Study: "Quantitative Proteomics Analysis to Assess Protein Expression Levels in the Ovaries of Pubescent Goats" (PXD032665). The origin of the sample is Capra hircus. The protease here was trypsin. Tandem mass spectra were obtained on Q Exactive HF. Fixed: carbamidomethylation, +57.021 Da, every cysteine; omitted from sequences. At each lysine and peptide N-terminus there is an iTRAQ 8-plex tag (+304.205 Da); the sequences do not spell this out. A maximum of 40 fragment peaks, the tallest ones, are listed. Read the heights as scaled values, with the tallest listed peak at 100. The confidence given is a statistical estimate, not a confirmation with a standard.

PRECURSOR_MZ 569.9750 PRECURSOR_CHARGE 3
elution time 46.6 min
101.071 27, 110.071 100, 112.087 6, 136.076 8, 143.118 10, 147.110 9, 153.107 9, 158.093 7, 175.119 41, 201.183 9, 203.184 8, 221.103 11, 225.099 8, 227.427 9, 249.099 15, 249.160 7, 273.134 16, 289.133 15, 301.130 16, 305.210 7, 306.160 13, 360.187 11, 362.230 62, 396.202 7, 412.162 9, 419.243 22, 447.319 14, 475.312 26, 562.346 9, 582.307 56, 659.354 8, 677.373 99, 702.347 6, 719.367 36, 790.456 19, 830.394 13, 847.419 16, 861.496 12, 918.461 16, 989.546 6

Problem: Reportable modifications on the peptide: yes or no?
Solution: No, none to report.

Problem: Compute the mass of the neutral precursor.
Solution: Applying (m/z − 1.00728) × 3 yields 1706.903 Da.

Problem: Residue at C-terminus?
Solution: R, arginine.

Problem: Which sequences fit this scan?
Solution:
1. GISDLAQHYLMR (prob. 99%)

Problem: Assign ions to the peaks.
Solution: 101.071 -> Imm-Q | 110.071 -> Imm-H | 112.087 -> Imm-R-NH3 | 136.076 -> Imm-Y | 158.093 -> y1-NH3 | 175.119 -> y1 | 273.134 -> internal HY-CO | 289.133 -> y2-NH3 | 301.130 -> internal HY | 305.210 -> whole tag | 306.160 -> y2 | 360.187 -> y5++ | 362.230 -> b1 | 419.243 -> y3 | 447.319 -> a2 | 475.312 -> b2 | 562.346 -> b3 | 582.307 -> y4 | 659.354 -> b4-H2O | 677.373 -> b4 | 702.347 -> y5-NH3 | 719.367 -> y5 | 790.456 -> b5 | 830.394 -> y6-NH3 | 847.419 -> y6 | 861.496 -> b6 | 918.461 -> y7 | 989.546 -> b7

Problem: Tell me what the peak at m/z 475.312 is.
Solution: The annotation at m/z 475.312 is b2, which stands for the first 2 residues (GI), charge 1+.

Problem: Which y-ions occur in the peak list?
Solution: y1, y2, y3, y4, y5, y6 and y7.

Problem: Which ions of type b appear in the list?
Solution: b1, b2, b3, b4, b5, b6 and b7.